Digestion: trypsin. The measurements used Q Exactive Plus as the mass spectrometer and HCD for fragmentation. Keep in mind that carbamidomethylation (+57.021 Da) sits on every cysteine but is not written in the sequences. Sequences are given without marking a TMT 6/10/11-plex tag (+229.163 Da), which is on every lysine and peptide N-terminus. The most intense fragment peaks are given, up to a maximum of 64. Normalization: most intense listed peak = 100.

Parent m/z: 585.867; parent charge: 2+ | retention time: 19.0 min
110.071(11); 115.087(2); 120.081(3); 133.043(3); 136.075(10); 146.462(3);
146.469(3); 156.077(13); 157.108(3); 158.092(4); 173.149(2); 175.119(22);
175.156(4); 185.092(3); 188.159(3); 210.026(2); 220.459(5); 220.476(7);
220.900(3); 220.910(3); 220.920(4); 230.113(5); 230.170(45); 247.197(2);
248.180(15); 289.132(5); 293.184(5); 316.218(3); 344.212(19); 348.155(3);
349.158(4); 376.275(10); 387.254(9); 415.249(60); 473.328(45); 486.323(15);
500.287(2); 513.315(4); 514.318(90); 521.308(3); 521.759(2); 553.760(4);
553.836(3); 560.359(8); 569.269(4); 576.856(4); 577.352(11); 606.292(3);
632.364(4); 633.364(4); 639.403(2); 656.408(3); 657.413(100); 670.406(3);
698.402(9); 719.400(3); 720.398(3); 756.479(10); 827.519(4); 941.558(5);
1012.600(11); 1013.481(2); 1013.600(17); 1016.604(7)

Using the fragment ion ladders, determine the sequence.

The precursor at m/z 585.867, charge 2+, has a neutral mass of 1169.719 Da.

y ions read from the C-terminal end; the starting point is water plus a proton (19.018):
y1 376.275: +357.257 = K(+229.16)
y2 473.328: +97.053 = P
y3 560.359: +87.031 = S
y4 657.413: +97.054 = P
y5 756.479: +99.066 = V
y6 827.519: +71.040 = A
Remainder from the last y ion to MH+: 343.21 = N with the terminal +229.16

b ions, from the N-terminus, starting at a proton (1.007):
b1 344.212: +343.205 = N with the terminal +229.16
b2 415.249: +71.037 = A
b3 514.318: +99.069 = V
b5 698.402: +184.084 = maybe P + S; order not shown
What is left from the last b ion to MH+ less water: 454.31 = maybe K(+229.16) + P; order not shown

matched_peptide = NAVPSPK; calculated_mass = 1169.717 Da.

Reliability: 99%
Annotated peaks: 185.092 (PS internal), 230.170 (tag ion), 316.218 (a1+), 344.212 (b1+), 376.275 (y1+), 387.254 (a2+), 415.249 (b2+), 473.328 (y2+), 486.323 (a3+), 514.318 (b3+), 560.359 (y3+), 576.856 (precursor-H2O++), 577.352 (precursor-NH3++), 639.403 (y4-H2O+), 657.413 (y4+), 670.406 (a5+), 698.402 (b5+), 756.479 (y5+), 827.519 (y6+)